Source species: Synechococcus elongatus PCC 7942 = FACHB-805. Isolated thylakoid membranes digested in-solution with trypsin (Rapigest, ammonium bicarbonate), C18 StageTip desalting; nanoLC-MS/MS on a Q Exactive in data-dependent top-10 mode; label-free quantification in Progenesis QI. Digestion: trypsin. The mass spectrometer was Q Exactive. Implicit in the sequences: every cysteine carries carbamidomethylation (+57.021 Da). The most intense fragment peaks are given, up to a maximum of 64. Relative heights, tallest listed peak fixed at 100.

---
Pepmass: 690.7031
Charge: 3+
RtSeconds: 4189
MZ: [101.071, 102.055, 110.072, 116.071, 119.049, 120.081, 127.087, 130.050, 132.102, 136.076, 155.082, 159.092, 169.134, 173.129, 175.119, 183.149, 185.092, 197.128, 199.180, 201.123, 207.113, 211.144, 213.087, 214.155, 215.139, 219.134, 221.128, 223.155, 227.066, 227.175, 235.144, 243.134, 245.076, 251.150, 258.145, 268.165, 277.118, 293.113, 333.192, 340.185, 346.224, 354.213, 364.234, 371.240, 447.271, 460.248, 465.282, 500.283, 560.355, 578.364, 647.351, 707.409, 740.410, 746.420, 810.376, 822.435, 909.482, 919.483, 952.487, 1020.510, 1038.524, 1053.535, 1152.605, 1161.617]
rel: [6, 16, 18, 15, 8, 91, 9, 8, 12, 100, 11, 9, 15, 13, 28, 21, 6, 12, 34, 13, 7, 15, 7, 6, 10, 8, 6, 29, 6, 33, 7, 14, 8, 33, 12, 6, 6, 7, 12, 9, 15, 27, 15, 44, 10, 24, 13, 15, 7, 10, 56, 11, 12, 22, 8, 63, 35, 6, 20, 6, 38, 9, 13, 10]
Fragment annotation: imm. Y (136.08), imm. F (120.08), b7+ (822.44), y5+ (647.35), y3+ (371.24), y8+ (1038.52), y7+ (909.48), int II-CO (199.18), b2+ (251.15), int II (227.18), a2+ (223.16), y1+ (175.12), b8++ (460.25), y6+ (746.42), int PI-CO (183.15), imm. H (110.07), imm. E (102.06), int PI (211.14), b3-H2O+ (346.22), int PV-CO (169.13), b3+ (364.23), y4+ (500.28), int IE (243.13), b4+ (465.28), int PV (197.13), b6+ (707.41), b5+ (578.36), b10+ (1161.62), b4-H2O+ (447.27), int IT (215.14), int PIE (340.19), int ED (245.08), int DP (213.09), b5-H2O+ (560.36), int EY (293.11), y8-H2O+ (1020.51), int ED-H2O (227.07), b8+ (919.48), int DP-CO (185.09), int FE (277.12)
Proposed sequence: HIITIEDPIEYVFEPVR [0.99]
Chemical formula: C97H148N22O28
Theoretical neutral mass: 2069.0833 Da
Precursor error: +2.0 ppm
Cleavages seen: 14 of 16
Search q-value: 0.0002
Protein match: Twitching motility protein (Synpcc7942_0847, Q31PZ1)
Taxon: Synechococcus elongatus
Order not fixed by the main ion series: H1-I2, P15-V16